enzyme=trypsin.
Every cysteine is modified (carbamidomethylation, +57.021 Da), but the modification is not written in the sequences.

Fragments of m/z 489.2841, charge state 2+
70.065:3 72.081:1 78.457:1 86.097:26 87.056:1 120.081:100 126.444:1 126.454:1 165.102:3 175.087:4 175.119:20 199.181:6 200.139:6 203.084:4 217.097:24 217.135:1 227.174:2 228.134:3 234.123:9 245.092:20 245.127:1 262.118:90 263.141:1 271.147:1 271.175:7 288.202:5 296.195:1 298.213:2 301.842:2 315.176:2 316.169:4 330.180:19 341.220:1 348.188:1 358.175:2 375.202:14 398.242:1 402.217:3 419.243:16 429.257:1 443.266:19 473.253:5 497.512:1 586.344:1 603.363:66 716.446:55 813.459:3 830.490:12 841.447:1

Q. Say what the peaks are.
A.
175.119: y1
288.202: y2
419.243: y3
603.363: y5
716.446: y6
830.490: y7
262.118: b2
375.202: b3
271.175: y2-NH3
402.217: y3-NH3
473.253: y4-NH3
813.459: y7-NH3
245.092: b2-NH3
358.175: b3-NH3
234.123: a2
199.181: internal-LL-CO
200.139: internal-NL-CO
203.084: internal-AM
227.174: internal-LL
228.134: internal-NL
298.213: internal-LLA
316.169: internal-LAM
341.220: internal-NLL
86.097: immonium L/I
87.056: immonium N
120.081: immonium F

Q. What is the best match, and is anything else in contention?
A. FNLLAMIR
Reliability: secure
Alternative assignments: none found